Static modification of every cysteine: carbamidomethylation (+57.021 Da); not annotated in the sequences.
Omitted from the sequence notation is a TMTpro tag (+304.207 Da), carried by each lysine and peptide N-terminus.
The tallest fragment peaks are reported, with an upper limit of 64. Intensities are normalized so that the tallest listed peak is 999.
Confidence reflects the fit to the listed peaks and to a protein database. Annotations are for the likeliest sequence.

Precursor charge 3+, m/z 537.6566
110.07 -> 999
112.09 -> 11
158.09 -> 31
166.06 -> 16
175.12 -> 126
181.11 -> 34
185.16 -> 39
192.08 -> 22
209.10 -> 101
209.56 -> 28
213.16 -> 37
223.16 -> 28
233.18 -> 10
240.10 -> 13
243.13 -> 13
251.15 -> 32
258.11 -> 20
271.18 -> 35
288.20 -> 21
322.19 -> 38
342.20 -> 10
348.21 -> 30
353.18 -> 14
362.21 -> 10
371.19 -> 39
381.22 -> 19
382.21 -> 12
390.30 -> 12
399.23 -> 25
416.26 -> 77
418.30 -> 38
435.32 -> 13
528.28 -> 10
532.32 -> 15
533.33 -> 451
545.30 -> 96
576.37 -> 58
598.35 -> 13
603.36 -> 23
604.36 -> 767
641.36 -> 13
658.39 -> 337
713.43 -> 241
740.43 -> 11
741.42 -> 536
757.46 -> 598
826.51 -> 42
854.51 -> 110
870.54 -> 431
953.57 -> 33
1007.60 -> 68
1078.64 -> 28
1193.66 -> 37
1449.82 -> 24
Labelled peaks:
* 175.12 = y1 +R
* 288.20 = y2 +L
* 416.26 = y3 +Q
* 545.30 = y4 +E
* 658.39 = y5 +L
* 757.46 = y6 +V
* 870.54 = y7 +L
* 1007.60 = y8 +H
* 1078.64 = y9 +A
* 1193.66 = y10 +D
* 418.30 = b1 +L
* 533.33 = b2 +D
* 604.36 = b3 +A
* 741.42 = b4 +H
* 854.51 = b5 +L
* 953.57 = b6 +V
* 598.35 = b8 2+ +LE
* 158.09 = y1-NH3
* 271.18 = y2-NH3
* 399.23 = y3-NH3
* 528.28 = y4-NH3
* 641.36 = y5-NH3
* 740.43 = y6-NH3
* 362.21 = b4-H2O 2+
* 390.30 = a1
* 576.37 = a3
* 713.43 = a4
* 826.51 = a5
* 181.11 = int. AH-CO
* 185.16 = int. LV-CO
* 209.10 = int. AH
* 213.16 = int. LV
* 223.16 = int. HL-CO
* 240.10 = int. EQ-H2O
* 243.13 = int. LE
* 251.15 = int. HL
* 258.11 = int. EQ
* 322.19 = int. AHL
* 342.20 = int. VLE
* 353.18 = int. LEQ-H2O
* 371.19 = int. LEQ
* 110.07 = H immonium
* 112.09 = R-NH3 immonium
Hits:
#1 LDAHLVLEQLR - high, 99%
Molecular formula: C66[13C]7H124N18[15N]2O20; Theoretical neutral mass: 1609.9476 Da; Precursor error: +0.2 ppm; Cleavages seen: 10 of 10; Protein match: Myosin-11 isoform X1 (MYH11, A0A9F5IT46); Species: Python bivittatus; Residues whose order the peaks leave open: none

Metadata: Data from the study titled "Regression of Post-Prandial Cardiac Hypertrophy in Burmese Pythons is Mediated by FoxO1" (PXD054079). The specimen is from Python bivittatus. The sample: material: heart ventricle tissue; mixed: pooled feeding timepoints (TMT multiplex). Protease for the digest: trypsin. Data were collected on Q Exactive HF-X. Multiply charged fragments may be listed at their singly charged m/z, since the data were charge-deconvoluted.